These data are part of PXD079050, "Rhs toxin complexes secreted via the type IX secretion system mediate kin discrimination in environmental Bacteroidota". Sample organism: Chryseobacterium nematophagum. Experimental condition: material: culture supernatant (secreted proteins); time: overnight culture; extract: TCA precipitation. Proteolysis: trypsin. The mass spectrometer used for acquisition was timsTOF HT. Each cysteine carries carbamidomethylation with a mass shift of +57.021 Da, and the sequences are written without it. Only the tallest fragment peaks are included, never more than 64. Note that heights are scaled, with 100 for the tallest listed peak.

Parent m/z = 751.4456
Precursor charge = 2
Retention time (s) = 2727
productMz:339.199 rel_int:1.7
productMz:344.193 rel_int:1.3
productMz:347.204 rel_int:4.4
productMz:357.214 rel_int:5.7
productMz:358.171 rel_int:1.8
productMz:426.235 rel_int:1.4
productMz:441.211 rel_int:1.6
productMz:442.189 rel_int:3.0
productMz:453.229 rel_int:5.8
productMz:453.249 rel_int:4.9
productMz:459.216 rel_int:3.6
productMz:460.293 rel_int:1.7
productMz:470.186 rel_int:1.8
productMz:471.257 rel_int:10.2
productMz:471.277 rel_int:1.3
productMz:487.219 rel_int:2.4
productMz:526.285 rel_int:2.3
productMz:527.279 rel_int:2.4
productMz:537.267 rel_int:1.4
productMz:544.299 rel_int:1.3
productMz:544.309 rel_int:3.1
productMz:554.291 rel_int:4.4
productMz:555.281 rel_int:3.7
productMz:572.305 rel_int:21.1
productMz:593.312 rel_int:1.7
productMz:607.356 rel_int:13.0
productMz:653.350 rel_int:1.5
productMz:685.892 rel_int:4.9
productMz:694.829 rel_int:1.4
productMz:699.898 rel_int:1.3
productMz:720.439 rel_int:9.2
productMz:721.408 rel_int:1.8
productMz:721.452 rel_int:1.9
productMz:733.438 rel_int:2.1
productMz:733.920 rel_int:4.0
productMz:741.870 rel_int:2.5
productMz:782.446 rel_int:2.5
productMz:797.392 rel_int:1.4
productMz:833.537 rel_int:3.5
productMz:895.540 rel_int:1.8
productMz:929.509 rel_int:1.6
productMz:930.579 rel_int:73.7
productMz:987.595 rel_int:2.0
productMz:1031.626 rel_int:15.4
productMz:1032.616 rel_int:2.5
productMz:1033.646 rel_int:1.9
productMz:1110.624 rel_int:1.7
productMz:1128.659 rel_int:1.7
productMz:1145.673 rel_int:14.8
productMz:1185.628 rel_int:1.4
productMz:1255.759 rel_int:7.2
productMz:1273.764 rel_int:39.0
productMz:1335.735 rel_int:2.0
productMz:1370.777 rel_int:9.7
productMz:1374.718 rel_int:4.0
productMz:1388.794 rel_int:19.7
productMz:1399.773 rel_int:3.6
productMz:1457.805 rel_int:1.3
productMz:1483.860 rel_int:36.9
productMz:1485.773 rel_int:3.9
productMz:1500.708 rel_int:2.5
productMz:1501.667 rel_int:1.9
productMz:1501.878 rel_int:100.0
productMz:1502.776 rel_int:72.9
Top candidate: IDKNTPIIFLTAR
Probability correct: 0.99
Modifications: none
Mass error: +6.8 ppm
Explained intensity: 66%
Protein: DNA-binding response regulator (D1631_02335, A0A3M7LH95)
Location: 71-83
Species: Chryseobacterium nematophagum
Observed mass: 1500.877 Da
Peaks accounted for:
b3-H2O 339.199
internal KNT 344.193
y3 347.204
b3 357.214
internal DKN 358.171
internal NTPI 426.235
b4-H2O 453.249
y4 460.293
b4 471.257
a5 544.309
b5-H2O 554.291
b5-NH3 555.281
b5 572.305
y5 607.356
y12-H2O 2+ 685.892
y6 720.439
b7 782.446
y8 930.579
y9 1031.626
y10 1145.673
y11-H2O 1255.759
y11 1273.764
y12-H2O 1370.777
y12 1388.794
precursor 1501.878